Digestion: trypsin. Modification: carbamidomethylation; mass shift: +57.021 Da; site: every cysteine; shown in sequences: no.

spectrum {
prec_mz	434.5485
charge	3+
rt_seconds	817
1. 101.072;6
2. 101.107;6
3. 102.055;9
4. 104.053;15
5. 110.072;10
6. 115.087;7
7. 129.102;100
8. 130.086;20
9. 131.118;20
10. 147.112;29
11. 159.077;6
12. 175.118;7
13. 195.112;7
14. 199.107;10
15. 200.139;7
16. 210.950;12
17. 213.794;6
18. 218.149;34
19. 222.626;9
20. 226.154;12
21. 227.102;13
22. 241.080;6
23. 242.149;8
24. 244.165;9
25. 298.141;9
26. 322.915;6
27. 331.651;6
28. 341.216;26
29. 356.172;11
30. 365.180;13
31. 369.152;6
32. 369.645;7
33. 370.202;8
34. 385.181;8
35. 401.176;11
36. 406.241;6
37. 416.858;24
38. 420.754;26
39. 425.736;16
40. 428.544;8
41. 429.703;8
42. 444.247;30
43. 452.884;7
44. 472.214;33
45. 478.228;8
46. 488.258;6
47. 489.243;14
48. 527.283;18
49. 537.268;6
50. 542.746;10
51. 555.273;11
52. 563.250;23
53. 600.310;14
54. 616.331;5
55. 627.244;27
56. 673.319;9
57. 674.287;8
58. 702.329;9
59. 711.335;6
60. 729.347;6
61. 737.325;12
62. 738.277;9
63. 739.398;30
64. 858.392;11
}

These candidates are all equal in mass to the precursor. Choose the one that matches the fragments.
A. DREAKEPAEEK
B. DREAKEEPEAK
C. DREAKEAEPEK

Best fit: B
Matching the b and y ions to the spectrum gives 7 for A, 14 for B and 7 for C.

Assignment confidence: 0.99
Fragment matches:
m/z 147.112: y1
m/z 218.149: y2
m/z 444.247: y4
m/z 222.626: y4++
m/z 702.329: y6
m/z 401.176: b3
m/z 472.214: b4
m/z 600.310: b5
m/z 729.347: b6
m/z 365.180: b6++
m/z 858.392: b7
m/z 429.703: b7++
m/z 478.228: b8++
m/z 542.746: b9++
m/z 129.102: y1-H2O
m/z 130.086: y1-NH3
m/z 200.139: y2-H2O
m/z 555.273: y5-H2O
m/z 711.335: b6-H2O
m/z 356.172: b6-H2O++
m/z 428.544: precursor-H2O+++
m/z 298.141: int PEA
m/z 101.107: immonium K
m/z 102.055: immonium E